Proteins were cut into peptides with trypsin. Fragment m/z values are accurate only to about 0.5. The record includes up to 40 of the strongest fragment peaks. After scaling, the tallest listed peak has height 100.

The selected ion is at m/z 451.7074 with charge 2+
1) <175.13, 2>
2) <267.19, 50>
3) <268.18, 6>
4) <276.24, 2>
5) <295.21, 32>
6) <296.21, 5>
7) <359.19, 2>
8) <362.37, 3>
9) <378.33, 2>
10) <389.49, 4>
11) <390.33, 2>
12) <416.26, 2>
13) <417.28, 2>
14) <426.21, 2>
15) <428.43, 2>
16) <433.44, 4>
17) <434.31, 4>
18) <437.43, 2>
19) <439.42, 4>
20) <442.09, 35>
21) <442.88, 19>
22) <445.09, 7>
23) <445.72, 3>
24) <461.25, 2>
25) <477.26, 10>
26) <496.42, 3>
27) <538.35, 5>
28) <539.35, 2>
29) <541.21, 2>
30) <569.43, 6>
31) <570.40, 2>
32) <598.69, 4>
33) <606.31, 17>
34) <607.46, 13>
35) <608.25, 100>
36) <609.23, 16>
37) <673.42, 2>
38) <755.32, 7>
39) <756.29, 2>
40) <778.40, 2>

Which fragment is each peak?
362.37 is y(3) +QSK; 477.26 is y(4) +D; 608.25 is y(5) +M; 755.32 is y(6) +F; 378.33 is y(6)++; 295.21 is b(2) +FF; 426.21 is b(3) +M; 541.21 is b(4) +D; 756.29 is b(6) +QS; 267.19 is a(2); 609.23 is y(5) M+1

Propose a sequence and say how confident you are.
FFMDQSK
Confidence: 99%

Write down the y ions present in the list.
y3, y4, y5 and y6.